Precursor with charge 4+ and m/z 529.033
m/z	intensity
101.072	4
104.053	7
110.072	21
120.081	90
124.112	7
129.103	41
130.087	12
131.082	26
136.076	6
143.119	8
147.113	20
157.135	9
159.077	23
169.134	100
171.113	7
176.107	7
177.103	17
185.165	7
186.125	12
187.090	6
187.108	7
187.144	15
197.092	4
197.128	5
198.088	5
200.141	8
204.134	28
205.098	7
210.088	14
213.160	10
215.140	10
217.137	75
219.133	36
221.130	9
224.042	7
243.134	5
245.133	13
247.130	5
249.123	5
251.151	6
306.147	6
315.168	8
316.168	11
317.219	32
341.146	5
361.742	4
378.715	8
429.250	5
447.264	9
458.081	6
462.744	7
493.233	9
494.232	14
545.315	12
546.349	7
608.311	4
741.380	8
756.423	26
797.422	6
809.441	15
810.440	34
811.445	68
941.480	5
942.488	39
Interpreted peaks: {"y1 +K": 147.11, "y2 +G": 204.13, "y3 +I": 317.22, "y7": 756.42, "y7²⁺": 378.72, "y14²⁺": 797.42, "b2 +TG": 159.08, "b3 +F": 306.15, "y1-H2O": 129.10, "y1-NH3": 130.09, "y2-H2O": 186.13, "y2-NH3": 187.11, "a2": 131.08, "EPN internal": 341.15, "immonium H": 110.07, "immonium F": 120.08}
Sequence: TGFTLIHSGWKEPNEVIGK
Assignment confidence: probable, 90%
Calculated monoisotopic mass: 2112.1004 Da; Bonds covered: 7 of 18; Protein match: Uncharacterized protein YndB (yndB, O31806); Taxon: Bacillus subtilis; Neutral mass: 2112.103 Da; Order not fixed by the main ion series: T1-G2, T4-L5, I6-E12, P13-V16

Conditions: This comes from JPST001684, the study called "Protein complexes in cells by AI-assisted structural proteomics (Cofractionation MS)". Biological source: Bacillus subtilis subsp. subtilis str. 168. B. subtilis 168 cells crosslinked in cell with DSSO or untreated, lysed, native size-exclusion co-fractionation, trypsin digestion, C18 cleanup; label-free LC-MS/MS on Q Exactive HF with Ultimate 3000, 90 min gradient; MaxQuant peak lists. Digestion: trypsin.